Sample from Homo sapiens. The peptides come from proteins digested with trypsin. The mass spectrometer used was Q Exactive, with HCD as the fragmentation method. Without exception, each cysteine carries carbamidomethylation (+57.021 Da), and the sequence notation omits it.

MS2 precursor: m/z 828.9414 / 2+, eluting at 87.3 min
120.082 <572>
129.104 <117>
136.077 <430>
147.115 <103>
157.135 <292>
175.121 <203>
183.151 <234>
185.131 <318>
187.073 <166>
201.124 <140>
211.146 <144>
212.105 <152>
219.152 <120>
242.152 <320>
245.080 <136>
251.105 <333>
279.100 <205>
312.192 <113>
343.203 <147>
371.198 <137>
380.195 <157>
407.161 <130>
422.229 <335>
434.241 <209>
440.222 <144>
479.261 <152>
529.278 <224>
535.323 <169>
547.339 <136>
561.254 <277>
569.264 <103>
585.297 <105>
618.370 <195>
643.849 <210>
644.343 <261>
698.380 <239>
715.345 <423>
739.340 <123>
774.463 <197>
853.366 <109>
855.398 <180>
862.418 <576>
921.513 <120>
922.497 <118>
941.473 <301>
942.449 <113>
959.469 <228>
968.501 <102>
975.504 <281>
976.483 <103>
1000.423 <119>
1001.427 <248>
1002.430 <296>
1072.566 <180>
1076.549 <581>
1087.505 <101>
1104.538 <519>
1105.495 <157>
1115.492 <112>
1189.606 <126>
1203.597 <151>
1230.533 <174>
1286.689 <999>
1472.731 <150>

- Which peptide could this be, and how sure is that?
  ALGEPITLFGEGPAER
ID confidence: highly likely
Competing matches: nothing close

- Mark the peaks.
  120.082 is immonium F; 157.135 is a2; 175.121 is y1; 185.131 is b2; 242.152 is b3; 343.203 is a4; 371.198 is b4; 529.278 is y5; 643.849 is y12++; 715.345 is y7; 862.418 is y8; 975.504 is y9; 1076.549 is y10; 1286.689 is y12